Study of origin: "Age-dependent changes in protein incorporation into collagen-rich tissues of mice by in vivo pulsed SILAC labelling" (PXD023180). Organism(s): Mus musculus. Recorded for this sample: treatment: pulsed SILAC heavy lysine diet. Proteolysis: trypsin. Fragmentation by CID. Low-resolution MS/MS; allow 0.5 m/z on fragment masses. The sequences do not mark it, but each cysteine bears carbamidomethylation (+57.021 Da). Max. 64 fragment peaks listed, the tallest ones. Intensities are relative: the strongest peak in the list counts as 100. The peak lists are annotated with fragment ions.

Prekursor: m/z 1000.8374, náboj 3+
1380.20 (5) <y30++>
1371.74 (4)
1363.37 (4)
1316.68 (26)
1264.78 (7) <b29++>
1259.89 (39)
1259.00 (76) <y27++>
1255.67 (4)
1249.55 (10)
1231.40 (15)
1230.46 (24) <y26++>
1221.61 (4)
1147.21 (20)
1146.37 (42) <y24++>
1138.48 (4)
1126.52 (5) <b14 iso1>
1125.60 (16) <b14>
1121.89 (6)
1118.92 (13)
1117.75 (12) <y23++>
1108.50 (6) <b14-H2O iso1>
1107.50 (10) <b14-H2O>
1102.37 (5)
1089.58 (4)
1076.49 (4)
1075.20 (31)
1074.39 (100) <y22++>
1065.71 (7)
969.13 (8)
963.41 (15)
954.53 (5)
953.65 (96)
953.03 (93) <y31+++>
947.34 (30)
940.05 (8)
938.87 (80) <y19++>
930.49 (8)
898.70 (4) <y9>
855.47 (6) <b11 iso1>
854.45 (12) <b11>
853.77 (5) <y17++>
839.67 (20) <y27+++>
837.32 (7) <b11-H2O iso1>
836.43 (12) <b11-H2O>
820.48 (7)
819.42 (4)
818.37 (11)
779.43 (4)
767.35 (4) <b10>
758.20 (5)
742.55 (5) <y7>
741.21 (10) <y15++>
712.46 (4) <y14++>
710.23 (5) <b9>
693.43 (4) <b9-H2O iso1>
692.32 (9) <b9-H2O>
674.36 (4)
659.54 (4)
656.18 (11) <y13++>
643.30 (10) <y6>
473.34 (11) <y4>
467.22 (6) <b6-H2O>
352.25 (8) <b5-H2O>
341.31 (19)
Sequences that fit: {"GSPGADGPAGSP(+15.99)GTP(+15.99)GPQGIAGQRGVVGLP(+15.99)GQR": 0.35, "other": 0.65}